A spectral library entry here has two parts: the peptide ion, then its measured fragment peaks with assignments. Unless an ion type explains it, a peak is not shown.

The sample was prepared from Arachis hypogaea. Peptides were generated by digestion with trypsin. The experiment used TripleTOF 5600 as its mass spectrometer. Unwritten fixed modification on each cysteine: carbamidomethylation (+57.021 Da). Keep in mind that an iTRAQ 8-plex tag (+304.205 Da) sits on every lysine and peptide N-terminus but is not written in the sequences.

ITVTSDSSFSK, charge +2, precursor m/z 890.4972
'305.209','5163' (cleaved tag)
'390.297','1636' (a1)
'418.292','10000' (b1)
'451.324','2562' (y1)
'519.345','6250' (b2)
'538.357','1836' (y2)
'590.425','2790' (a3)
'600.399','2025' (b3-H2O)
'685.414','2434' (y3)
'701.442','1636' (b4-H2O)
'719.463','2607' (b4)
'772.447','2716' (y4)
'859.476','3303' (y5)
'921.511','1645' (b6)
'1061.541','2932' (y7)
'1095.598','2189' (b8)
'1162.574','5716' (y8)
'1242.644','1688' (b9)
'1261.656','5310' (y9)
'1344.704','1909' (y10-H2O)
'1362.691','4792' (y10)
Conf.: confident

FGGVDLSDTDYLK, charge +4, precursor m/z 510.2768
'136.075','7095' (Y immonium)
'183.111','419' (LS-H2O internal)
'199.072','1204' (DT-H2O internal)
'201.122','2051' (LS internal)
'217.081','894' (DT internal)
'229.115','719' (DL internal)
'305.209','2710' (cleaved tag)
'424.285','977' (a1)
'451.316','10000' (y1)
'452.282','3516' (b1)
'538.332','472' (a3)
'564.399','2783' (y2)
'566.320','5083' (b3)
'637.390','435' (a4)
'665.397','1099' (b4)
'780.424','4023' (b5)
'893.495','557' (b6)
Conf.: confident

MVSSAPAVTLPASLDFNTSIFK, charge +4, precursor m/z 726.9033
'238.120','1486' (SAP-H2O internal)
'256.131','3352' (SAP internal)
'268.164','1661' (PAV internal)
'316.150','924' (SLD internal)
'369.214','1082' (PAVT internal)
'436.252','7134' (b1)
'451.319','7905' (y1)
'484.242','3557' (PASLD internal)
'535.322','4219' (b2)
'598.382','5864' (y2)
'622.349','1895' (b3)
'691.380','2032' (b4-H2O)
'709.380','1321' (b4)
'711.480','1833' (y3)
'752.429','1080' (a5)
'762.407','1113' (b5-H2O)
'780.421','10000' (b5)
'948.524','3282' (b7)
'1047.587','1148' (b8)
'1130.622','1152' (b9-H2O)
'1261.691','854' (b10)
Conf.: confident

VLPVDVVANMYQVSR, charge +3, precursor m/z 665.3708
'136.073','1307' (Y immonium)
'158.091','485' (y1-NH3)
'169.131','880' (PV-CO internal)
'175.117','998' (y1)
'186.087','924' (AN internal)
'197.127','420' (PV internal)
'215.101','368' (VD internal)
'218.095','325' (NM-CO internal)
'245.122','429' (y2-NH3)
'246.091','362' (NM internal)
'262.151','651' (y2)
'285.157','503' (VAN internal)
'292.126','1089' (YQ internal)
'305.210','1149' (cleaved tag)
'312.155','4077' (PVD internal)
'317.126','516' (ANM internal)
'361.217','620' (y3)
'376.286','1108' (a1)
'404.281','8496' (b1)
'423.167','417' (MYQ internal)
'425.239','600' (LPVD internal)
'489.276','1279' (y4)
'489.380','612' (a2)
'517.363','10000' (b2)
'614.412','397' (b3)
'652.334','2036' (y5)
'783.383','1157' (y6)
'828.512','7280' (b5)
'897.437','2351' (y7)
'927.584','1580' (b6)
'951.448','598' (y8-NH3)
'968.457','2059' (y8)
'1050.508','466' (y9-NH3)
'1067.540','839' (y9)
Conf.: confident